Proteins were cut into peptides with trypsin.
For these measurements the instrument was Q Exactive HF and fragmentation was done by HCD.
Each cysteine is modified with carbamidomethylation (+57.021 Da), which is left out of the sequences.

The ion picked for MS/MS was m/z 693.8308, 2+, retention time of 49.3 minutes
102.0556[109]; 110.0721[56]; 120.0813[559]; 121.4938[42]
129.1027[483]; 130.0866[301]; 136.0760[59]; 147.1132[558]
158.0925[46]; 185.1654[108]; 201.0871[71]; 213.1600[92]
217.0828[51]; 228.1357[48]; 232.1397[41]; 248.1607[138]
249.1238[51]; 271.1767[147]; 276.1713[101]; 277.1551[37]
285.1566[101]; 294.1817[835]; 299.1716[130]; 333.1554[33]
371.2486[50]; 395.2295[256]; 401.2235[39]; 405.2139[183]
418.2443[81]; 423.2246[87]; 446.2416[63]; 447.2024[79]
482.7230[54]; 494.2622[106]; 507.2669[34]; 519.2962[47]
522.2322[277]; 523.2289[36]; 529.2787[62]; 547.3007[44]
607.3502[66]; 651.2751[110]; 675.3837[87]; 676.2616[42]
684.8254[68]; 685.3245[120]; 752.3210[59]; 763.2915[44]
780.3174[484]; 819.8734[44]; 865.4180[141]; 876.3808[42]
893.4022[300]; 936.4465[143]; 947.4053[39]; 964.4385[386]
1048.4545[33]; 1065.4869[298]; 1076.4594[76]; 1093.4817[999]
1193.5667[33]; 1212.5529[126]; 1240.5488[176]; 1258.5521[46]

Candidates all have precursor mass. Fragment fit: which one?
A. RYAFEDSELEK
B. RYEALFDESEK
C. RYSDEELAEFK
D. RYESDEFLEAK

C fits best.

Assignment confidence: high, 99%
Marked peaks:
102.0556 immonium E
120.0813 immonium F
129.1027 y1-H2O
130.0866 y1-NH3
136.0760 immonium Y
147.1132 y1
201.0871 AE internal
276.1713 y2-H2O
277.1551 y2-NH3
294.1817 y2
405.2139 y3-H2O
423.2246 y3
447.2024 b7²⁺
482.7230 b8²⁺
494.2622 y4
522.2322 b4
607.3502 y5
651.2751 b5
684.8254 precursor-H2O²⁺
685.3245 precursor-NH3²⁺
752.3210 a6
763.2915 b6-NH3
780.3174 b6
876.3808 b7-NH3
893.4022 b7
936.4465 a8
947.4053 b8-NH3
964.4385 b8
1065.4869 a9
1076.4594 b9-NH3
1093.4817 b9
1212.5529 y10-H2O
1240.5488 b10